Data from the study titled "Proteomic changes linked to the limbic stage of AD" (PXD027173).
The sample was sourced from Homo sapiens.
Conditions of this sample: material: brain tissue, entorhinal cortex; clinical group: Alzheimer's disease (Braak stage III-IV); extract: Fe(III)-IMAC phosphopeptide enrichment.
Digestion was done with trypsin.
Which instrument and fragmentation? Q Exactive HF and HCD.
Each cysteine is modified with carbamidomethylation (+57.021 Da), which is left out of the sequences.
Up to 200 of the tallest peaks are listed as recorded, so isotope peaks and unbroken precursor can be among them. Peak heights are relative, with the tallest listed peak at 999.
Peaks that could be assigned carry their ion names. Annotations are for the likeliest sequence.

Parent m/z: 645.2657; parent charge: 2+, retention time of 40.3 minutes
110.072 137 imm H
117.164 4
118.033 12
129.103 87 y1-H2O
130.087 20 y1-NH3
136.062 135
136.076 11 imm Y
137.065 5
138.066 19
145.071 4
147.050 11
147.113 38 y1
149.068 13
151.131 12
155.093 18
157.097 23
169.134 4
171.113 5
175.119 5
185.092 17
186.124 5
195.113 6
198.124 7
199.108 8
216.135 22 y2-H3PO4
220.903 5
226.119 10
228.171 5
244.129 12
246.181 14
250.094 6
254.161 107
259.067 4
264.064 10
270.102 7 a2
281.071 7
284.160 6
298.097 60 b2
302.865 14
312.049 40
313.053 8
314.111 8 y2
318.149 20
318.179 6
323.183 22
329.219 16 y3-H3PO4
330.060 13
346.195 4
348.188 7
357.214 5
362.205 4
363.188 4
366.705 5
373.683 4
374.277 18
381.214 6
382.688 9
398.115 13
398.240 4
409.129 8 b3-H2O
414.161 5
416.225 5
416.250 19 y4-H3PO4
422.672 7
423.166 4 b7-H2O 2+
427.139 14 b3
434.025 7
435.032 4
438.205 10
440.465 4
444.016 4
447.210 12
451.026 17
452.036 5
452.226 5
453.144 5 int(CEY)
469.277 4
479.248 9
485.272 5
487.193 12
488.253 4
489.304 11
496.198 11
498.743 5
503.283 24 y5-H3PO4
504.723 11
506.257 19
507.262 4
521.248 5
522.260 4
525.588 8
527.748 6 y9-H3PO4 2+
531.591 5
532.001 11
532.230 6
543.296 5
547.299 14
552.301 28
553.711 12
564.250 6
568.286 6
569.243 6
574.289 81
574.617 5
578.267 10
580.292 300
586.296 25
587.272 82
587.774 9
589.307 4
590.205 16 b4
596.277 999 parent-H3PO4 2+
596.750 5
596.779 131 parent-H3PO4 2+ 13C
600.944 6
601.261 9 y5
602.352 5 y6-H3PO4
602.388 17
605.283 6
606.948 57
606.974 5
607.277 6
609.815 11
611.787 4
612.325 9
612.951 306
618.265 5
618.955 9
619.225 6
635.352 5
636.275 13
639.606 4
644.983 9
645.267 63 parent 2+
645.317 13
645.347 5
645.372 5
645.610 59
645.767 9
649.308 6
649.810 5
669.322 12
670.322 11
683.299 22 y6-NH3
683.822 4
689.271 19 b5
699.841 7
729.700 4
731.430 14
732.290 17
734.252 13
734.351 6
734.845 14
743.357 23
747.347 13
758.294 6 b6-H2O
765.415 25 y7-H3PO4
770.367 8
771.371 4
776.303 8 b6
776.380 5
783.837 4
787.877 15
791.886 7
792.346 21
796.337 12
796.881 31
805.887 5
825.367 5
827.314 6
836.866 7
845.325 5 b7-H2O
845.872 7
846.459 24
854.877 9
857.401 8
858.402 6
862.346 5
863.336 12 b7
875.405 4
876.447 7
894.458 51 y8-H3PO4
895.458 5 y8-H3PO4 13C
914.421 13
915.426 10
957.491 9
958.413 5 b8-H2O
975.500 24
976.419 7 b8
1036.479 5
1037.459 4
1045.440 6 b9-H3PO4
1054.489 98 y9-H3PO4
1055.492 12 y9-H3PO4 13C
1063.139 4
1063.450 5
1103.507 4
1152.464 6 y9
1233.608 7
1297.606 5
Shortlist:
1. HCEYVSSLS(+79.97)K, 0.98
Calculated mass: 1288.5159 Da
Precursor mass error: +0.7 ppm
Intensity explained: 44%
Cleavages seen: 9 of 9
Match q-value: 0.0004
Protein's organism: Homo sapiens
Measured neutral mass: 1288.517 Da
Residues the ladder does not order: none